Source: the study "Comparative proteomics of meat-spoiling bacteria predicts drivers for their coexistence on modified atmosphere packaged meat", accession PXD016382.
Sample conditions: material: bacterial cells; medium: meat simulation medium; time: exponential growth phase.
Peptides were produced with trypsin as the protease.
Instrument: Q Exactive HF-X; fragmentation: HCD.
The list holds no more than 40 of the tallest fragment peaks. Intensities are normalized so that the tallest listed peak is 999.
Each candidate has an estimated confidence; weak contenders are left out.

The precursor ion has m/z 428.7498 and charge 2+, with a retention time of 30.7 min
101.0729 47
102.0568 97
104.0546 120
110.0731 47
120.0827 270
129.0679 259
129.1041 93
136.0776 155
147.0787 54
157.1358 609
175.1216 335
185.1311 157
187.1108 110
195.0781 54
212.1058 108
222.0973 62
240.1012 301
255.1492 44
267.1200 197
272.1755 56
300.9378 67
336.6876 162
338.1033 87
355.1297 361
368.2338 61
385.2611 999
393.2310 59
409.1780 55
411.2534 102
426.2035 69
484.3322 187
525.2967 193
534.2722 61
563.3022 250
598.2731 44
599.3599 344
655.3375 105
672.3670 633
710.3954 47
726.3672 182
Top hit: AIFNHVR (prob. 0.99)
PTMs: none | Molecular formula: C39H61N13O9 | Theoretical neutral mass: 855.4715 Da | Precursor error: +15.8 ppm | Share of listed intensity explained: 37% | Cleavages seen: 5 of 6 | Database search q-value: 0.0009 | Protein match: Methionyl-tRNA formyltransferase (fmt, A0A1D2JXB8) | Measured neutral mass: 855.485 Da | Residues the ladder does not order: H5-V6
Peak identities: {"y5": 672.3670, "a2": 157.1358, "y1": 175.1216, "F immonium": 120.0827, "y4": 525.2967, "y5^2": 336.6876, "b2": 185.1311, "y5-NH3": 655.3375, "y3": 411.2534, "y6^2": 393.2310, "H immonium": 110.0731}